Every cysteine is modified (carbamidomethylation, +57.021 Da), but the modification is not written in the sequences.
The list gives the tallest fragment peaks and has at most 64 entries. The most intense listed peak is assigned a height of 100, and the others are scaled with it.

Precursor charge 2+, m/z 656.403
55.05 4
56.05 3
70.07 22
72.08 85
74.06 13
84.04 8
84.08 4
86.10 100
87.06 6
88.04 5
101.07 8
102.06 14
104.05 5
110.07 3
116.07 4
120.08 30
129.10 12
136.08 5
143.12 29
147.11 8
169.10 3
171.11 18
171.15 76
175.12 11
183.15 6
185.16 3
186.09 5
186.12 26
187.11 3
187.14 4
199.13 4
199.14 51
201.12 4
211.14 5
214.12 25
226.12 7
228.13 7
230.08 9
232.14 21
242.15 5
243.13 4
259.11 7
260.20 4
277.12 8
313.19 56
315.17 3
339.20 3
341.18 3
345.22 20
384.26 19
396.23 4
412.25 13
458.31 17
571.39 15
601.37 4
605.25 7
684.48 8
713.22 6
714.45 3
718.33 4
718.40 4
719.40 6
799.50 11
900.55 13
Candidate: VVNVTDLLILGR
Assignment confidence: very strong, 99%
Cleavages seen: 10 of 11 | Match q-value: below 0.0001 | From protein: Phosphoketolase (CNAG_02230, J9VMW1) | Protein positions: 702-713 | Observed mass: 1310.791 Da | Order taken from the database: none
Peak annotations: 175.12 y1; 232.14 y2; 345.22 y3; 458.31 y4; 571.39 y5; 684.48 y6; 799.50 y7; 900.55 y8; 199.14 b2; 313.19 b3; 412.25 b4; 171.15 a2; 384.26 a4; 143.12 internal LG-28; 171.11 internal LG; 186.12 internal VN-28; 201.12 internal VT; 214.12 internal VN; 315.17 internal NVT; 72.08 imm(V); 74.06 imm(T); 86.10 imm(L/I); 87.06 imm(N); 88.04 imm(D)

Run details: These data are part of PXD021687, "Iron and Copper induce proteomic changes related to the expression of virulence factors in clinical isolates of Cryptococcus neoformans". Sample from Cryptococcus neoformans VNI. Experimental condition: strain: clinical isolate 2807 (VNI); material: cytoplasmic protein extract of yeast cells; medium: minimal medium. The sample was digested using trypsin. Data were collected on Q Exactive HF.